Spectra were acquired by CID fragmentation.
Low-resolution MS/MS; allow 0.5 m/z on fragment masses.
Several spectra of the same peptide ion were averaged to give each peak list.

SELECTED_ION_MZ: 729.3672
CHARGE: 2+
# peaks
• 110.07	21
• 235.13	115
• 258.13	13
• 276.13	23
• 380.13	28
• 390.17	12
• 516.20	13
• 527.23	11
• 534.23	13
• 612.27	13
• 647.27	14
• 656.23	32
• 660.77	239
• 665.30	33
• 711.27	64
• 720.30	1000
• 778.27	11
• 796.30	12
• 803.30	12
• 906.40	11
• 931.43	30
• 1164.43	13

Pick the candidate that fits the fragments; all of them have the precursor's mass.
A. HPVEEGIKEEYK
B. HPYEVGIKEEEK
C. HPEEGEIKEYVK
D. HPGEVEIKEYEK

It is B, HPYEVGIKEEEK. Matches (b and y ions) = 4 for A, 9 for B, 5 for C and 5 for D.

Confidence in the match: very high, 99%
Explained peaks: 276.13 [y2], 534.23 [y4], 931.43 [y8], 660.77 [y11^2], 235.13 [b2], 527.23 [b4], 796.30 [b7], 656.23 [b11^2], 258.13 [y2-H2O], 516.20 [y4-H2O], 380.13 [b3-H2O], 665.30 [b6-H2O], 720.30 [prec-H2O^2]